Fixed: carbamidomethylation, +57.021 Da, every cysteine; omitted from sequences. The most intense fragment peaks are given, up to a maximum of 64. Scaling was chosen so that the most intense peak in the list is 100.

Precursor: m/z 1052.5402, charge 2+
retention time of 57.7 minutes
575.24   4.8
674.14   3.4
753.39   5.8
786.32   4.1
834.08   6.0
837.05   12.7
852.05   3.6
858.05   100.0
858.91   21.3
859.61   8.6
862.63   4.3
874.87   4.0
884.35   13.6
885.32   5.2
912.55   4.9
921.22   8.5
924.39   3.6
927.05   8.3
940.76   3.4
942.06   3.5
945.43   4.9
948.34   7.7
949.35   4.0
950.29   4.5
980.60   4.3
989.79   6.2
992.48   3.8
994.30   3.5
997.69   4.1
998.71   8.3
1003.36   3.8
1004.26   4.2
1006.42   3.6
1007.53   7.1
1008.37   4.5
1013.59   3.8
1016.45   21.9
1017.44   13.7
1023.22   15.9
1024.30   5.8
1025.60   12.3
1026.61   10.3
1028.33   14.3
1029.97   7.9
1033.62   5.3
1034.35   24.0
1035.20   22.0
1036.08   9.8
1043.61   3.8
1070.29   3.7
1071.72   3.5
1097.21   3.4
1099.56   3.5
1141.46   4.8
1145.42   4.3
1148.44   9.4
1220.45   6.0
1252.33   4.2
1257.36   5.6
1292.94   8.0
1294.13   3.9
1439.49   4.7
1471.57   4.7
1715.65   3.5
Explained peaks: 575.24 y6; 674.14 y7 +V; 884.35 y9 +PI; 786.32 b7; 1034.35 b9 +TF; 1220.45 b10 +W; 858.05 b15²⁺; 1016.45 b9-H2O; 1006.42 a9; 1043.61 prec-H2O²⁺; 885.32 y9 13C
Top candidate: VTEVNKDTFWPIVNAAGDK (fairly confident)
Elemental formula: C95H146N24O30
Monoisotopic mass: 2103.0637 Da
Mass error: +1.0 ppm
Bond coverage: 6 of 18
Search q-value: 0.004
Observed mass: 2103.066 Da

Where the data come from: Cleaved with trypsin. MS/MS fragmentation: CID. Fragment masses are of low resolution, good to about 0.5 m/z.